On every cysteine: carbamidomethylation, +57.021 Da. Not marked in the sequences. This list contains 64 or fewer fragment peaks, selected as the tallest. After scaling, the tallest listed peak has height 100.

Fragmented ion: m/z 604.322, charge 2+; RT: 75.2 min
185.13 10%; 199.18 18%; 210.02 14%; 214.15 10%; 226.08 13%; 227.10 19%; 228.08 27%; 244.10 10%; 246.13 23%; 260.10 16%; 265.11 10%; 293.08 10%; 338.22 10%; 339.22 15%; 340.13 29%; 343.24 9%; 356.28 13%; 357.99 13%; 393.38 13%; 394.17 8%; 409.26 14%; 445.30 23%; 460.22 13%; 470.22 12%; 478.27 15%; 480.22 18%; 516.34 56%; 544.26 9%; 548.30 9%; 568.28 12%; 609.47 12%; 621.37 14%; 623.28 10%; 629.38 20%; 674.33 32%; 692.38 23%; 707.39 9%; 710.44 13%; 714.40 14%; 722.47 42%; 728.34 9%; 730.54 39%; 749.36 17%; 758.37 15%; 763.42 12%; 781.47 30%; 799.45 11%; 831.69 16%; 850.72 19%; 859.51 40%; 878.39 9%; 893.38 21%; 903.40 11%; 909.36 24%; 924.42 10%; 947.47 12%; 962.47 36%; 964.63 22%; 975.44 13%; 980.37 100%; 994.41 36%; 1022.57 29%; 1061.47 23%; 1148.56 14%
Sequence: GQYETIAAQVK
Match confidence: 99%
Calculated monoisotopic mass: 1206.6245 Da | Organism: Leishmania donovani | Observed mass: 1206.629 Da | Residues whose order the peaks leave open: G1-Q2, A8-Q9
Peak assignments: 246.13: y2+; 356.28: y3-H2O+; 445.30: y4+; 460.22: b4-H2O+; 478.27: b4+; 516.34: y5+; 629.38: y6+; 674.33: b6-H2O+; 692.38: b6+; 730.54: y7+; 763.42: b7+; 859.51: y8+; 962.47: b9+; 1022.57: y9+; 1061.47: b10+

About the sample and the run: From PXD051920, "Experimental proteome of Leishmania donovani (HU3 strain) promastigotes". Origin (species): Leishmania donovani. Proteolysis was carried out with trypsin. Mass spectrometer used: LTQ Orbitrap Velos. The fragment scans are low resolution (about ±0.5 m/z).